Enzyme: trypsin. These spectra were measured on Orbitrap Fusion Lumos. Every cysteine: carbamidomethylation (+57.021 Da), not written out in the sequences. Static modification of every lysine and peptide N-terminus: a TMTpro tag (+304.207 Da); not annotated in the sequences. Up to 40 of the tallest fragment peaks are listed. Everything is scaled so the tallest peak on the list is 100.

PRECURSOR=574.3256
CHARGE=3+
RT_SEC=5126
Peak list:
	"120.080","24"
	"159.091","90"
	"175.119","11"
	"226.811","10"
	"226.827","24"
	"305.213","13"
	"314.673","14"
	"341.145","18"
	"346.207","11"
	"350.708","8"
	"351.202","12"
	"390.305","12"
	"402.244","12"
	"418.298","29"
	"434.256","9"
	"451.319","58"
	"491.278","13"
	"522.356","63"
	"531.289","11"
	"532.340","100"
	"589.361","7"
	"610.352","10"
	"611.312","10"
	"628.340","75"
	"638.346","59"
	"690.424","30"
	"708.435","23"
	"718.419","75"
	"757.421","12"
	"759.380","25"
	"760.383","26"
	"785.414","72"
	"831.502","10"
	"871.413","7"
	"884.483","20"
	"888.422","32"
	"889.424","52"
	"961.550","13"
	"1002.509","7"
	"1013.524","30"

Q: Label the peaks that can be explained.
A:
- y1, 451.319
- y2, 522.356
- y3, 708.435
- b1, 434.256
- b2, 491.278
- b3, 638.346
- b4, 785.414
- b5, 884.483
- b6, 1013.524
- y3-H2O, 690.424
- y3-NH3++, 346.207
- a3, 610.352
- a4, 757.421
- immonium F, 120.080
- immonium W, 159.091
- intact tag, 305.213

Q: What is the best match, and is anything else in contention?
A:
1. EGFFVEWAK, probability 99%
Further peaks fit a co-eluting peptide: INWLEMPENIR/3 at m/z 573.65, with y1 175.119, y3 402.244, y4 531.289, b2 532.340, y5 628.340, b3 718.419, y6 759.380, b4 831.502, y7 888.422